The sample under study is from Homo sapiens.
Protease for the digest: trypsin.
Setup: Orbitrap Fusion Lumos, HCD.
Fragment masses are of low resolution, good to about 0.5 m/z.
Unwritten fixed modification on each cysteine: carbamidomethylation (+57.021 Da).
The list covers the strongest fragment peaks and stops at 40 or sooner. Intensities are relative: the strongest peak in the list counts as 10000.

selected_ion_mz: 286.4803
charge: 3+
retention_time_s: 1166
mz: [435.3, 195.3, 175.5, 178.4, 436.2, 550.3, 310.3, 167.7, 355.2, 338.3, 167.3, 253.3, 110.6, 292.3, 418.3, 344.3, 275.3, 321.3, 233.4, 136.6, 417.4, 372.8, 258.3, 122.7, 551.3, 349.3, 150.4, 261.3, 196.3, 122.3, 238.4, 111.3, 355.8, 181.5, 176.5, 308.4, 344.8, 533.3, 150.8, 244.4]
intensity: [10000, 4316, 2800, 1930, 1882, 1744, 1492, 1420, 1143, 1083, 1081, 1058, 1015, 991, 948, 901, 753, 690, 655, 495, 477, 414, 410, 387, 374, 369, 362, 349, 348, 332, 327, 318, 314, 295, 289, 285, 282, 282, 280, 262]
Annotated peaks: y2 +YR (338.3), y3 +P (435.3), y4 +D (550.3), y5++ +H (344.3), y6++ +G (372.8), b3 +LGH (308.4), y3-H2O (417.4), y3-NH3 (418.3), y3 isotope (436.2), y4 isotope (551.3)
Peptide matches:
1) LGHDPYR (99%)
Modifications: none; Calculated mass: 856.4192 Da; Precursor mass error: -0.1 ppm; Share of listed intensity explained: 42%; Bonds covered: 5 of 6; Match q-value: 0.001; From protein: Protein SON (SON, P18583); Protein's organism: Homo sapiens; Observed mass: 856.419 Da; Residues the ladder does not order: Y6-R7